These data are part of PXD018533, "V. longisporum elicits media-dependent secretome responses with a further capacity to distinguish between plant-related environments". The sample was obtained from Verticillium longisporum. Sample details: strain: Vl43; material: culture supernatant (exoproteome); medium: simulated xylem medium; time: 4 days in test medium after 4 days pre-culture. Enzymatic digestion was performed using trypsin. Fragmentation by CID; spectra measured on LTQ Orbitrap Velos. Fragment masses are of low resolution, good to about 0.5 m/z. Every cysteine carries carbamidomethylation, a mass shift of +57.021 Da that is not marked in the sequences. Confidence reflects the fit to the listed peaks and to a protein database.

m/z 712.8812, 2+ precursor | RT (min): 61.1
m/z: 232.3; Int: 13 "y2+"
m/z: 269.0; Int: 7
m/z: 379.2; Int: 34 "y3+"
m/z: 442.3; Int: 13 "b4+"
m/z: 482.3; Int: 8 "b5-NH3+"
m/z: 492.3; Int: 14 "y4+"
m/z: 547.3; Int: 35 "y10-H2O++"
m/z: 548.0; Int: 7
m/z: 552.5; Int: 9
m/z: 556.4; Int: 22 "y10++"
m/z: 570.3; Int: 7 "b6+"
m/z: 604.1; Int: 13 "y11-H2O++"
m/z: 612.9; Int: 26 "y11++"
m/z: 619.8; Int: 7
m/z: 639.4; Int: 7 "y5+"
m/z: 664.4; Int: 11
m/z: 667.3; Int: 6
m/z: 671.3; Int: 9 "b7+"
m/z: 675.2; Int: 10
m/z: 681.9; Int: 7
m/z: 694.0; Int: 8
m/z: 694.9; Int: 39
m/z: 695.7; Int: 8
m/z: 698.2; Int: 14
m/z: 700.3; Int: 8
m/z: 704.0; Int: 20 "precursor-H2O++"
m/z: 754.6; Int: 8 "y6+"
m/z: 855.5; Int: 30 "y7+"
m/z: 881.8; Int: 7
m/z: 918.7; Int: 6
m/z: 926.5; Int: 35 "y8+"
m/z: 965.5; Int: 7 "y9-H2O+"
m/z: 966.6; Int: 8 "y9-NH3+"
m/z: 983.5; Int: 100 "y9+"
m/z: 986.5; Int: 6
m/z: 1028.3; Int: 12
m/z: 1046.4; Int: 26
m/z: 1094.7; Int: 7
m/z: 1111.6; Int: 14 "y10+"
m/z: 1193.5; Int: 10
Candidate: SLIQGATDFIFGR (0.99)
Mods: none
Molecular formula: C65H101N17O19
Calculated monoisotopic mass: 1423.7460 Da
Error: +1.3 ppm
Intensity explained: 66%
Cleavages seen: 10 of 12
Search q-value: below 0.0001
Neutral mass: 1423.748 Da
Stretches of unproven order: S1-L2, G12-R13